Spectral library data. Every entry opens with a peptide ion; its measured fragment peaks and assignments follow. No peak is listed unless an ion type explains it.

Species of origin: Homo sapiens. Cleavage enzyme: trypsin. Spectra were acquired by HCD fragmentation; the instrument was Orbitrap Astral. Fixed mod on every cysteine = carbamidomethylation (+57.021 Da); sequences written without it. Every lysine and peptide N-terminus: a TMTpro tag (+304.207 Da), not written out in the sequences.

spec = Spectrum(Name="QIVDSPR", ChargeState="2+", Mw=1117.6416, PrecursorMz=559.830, peak_list=[
    (112.087,8,"R-NH3 immonium"),
    (175.118,20,"y1"),
    (255.145,7,"y2-NH3"),
    (272.172,13,"y2"),
    (305.215,17,"intact tag"),
    (342.177,11,"y3-NH3"),
    (359.202,100,"y3"),
    (433.274,23,"b1"),
    (546.357,15,"b2"),
    (686.375,17,"y6"),
    (760.453,22,"b4")
])
Assignment confidence: 95%